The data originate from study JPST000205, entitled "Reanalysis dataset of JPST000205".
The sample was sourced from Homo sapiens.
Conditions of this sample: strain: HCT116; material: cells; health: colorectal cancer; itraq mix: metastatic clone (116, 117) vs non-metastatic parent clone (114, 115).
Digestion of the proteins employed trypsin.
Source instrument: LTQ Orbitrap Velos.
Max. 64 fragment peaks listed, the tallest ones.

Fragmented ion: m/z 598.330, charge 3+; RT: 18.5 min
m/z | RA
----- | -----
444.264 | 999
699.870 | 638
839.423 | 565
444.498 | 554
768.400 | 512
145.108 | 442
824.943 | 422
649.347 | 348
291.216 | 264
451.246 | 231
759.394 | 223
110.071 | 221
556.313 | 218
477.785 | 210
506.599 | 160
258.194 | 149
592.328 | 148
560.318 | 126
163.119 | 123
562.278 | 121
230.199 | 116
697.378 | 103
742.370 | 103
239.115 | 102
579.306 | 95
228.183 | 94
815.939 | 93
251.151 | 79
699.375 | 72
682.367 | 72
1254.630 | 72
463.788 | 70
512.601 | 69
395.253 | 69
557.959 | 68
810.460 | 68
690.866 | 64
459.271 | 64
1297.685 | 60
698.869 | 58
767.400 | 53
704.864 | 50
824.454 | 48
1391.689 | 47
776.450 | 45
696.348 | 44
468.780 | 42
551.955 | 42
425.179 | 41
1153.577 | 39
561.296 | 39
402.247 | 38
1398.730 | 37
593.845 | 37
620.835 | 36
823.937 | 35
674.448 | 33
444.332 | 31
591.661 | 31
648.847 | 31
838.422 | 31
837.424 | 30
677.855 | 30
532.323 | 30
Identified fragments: 291.216 y1+, 451.246 y2+, 579.306 y3+, 742.370 y4+, 839.423 y5+, 556.313 y6++, 620.835 y7++, 1297.685 y8+, 649.347 y8++, 1398.730 y9+, 699.870 y9++, 768.400 y10++, 512.601 y10+++, 258.194 b1+, 395.253 b2+, 682.367 b5+, 477.785 b6++, 561.296 y3-H2O+, 562.278 y3-NH3+, 690.866 y9-H2O++, 759.394 y10-H2O++, 468.780 b6-H2O++, 230.199 a1+, 592.328 precursor-H2O+++, 239.115 HT internal, 402.247 EK[iTRAQ4plex] internal, 425.179 HTGE internal, 459.271 GEK[iTRAQ4plex] internal, 560.318 TGEK[iTRAQ4plex] internal, 110.071 imm. H, 145.108 cleaved tag
Suggested sequence: [iTRAQ4plex]-IHTGEK[iTRAQ4plex]PYQC[Carbamidomethyl]K[iTRAQ4plex]
ID confidence: 50%
Other possibilities: [iTRAQ4plex]-LHTGEK[iTRAQ4plex]PYQC[Carbamidomethyl]K[iTRAQ4plex] [50%]
These differ only by I and L, which have the same mass.
Observed mass: 1791.968 Da